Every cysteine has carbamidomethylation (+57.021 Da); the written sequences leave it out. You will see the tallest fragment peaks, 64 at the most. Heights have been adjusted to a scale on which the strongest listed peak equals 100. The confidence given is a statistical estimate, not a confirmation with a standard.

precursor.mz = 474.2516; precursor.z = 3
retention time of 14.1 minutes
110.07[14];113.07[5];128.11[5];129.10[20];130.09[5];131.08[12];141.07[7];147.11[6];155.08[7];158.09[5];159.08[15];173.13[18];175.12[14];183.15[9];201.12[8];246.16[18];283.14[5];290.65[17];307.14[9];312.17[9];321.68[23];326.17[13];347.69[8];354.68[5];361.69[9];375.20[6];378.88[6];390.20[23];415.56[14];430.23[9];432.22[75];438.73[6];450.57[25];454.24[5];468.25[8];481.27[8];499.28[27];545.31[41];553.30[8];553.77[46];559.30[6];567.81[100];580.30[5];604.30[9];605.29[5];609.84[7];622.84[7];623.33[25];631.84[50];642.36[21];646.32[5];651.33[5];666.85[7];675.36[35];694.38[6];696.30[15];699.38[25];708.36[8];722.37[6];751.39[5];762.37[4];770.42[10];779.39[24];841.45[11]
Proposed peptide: ASQHRAAGPLGEAR
How sure: very strong
Next best: none in contention
Modifications: none; Theoretical neutral mass: 1419.7331 Da; Precursor error: -0.1 ppm; Intensity explained: 74%; Backbone bonds with an ion: 13 of 13; Observed mass: 1419.733 Da; Residues whose order the peaks leave open: none
Labelled peaks:
110.07[14] (immonium H);113.07[5] (n/a);128.11[5] (n/a);129.10[20] (n/a);130.09[5] (n/a);131.08[12] (a2);141.07[7] (b2-H2O);147.11[6] (n/a);155.08[7] (GP internal);158.09[5] (y1-NH3);159.08[15] (b2);173.13[18] (n/a);175.12[14] (y1);183.15[9] (n/a);201.12[8] (n/a);246.16[18] (y2);283.14[5] (n/a);290.65[17] (b5²⁺);307.14[9] (n/a);312.17[9] (n/a);321.68[23] (y6²⁺);326.17[13] (b6²⁺);347.69[8] (n/a);354.68[5] (n/a);361.69[9] (b7²⁺);375.20[6] (y3);378.88[6] (y11³⁺);390.20[23] (b8²⁺);415.56[14] (n/a);430.23[9] (n/a);432.22[75] (y4);438.73[6] (b9²⁺);450.57[25] (y13³⁺);454.24[5] (n/a);468.25[8] (precursor-H2O³⁺);481.27[8] (n/a);499.28[27] (y10²⁺);545.31[41] (y5);553.30[8] (n/a);553.77[46] (n/a);559.30[6] (y11-NH3²⁺);567.81[100] (y11²⁺);580.30[5] (b5);604.30[9] (n/a);605.29[5] (n/a);609.84[7] (n/a);622.84[7] (y12-H2O²⁺);623.33[25] (y12-NH3²⁺);631.84[50] (y12²⁺);642.36[21] (y6);646.32[5] (n/a);651.33[5] (b6);666.85[7] (y13-NH3²⁺);675.36[35] (y13²⁺);694.38[6] (a7);696.30[15] (n/a);699.38[25] (y7);708.36[8] (n/a);722.37[6] (b7);751.39[5] (a8);762.37[4] (b8-NH3);770.42[10] (y8);779.39[24] (b8);841.45[11] (y9)

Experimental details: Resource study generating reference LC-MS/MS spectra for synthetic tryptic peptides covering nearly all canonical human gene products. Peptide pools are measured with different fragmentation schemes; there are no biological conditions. Sample conditions: run type: standard. Fragmentation was carried out by HCD. Source: synthetic peptides.